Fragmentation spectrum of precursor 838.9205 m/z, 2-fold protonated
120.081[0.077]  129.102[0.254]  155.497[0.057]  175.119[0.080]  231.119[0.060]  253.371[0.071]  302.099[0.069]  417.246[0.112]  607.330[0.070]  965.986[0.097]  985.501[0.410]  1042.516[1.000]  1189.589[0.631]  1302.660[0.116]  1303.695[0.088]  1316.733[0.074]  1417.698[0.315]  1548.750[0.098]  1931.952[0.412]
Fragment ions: 120.081 (imm. F), 175.119 (y1), 417.246 (y3), 985.501 (y8), 1042.516 (y9), 1189.589 (y10), 1302.660 (y11), 1417.698 (y12), 1548.750 (y13)
Proposed sequence: KMDLFGPQVEDIER (99%)
Precursor mass error: +1.5 ppm; Explained intensity: 69%; Backbone bonds with an ion: 8 of 13; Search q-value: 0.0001; From protein: Structural maintenance of chromosomes protein (LOC113502179, A0A7E5WFC3); Position in protein: 757-770; Neutral mass: 1675.826 Da; Stretches of unproven order: P7-D11, I12-E13

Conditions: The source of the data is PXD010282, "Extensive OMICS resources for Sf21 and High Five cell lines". Organisms in this study: Spodoptera frugiperda and Trichoplusia ni. Enzyme: trypsin. Fragment m/z values are singly charged equivalents where a charge could be assigned, and as recorded otherwise.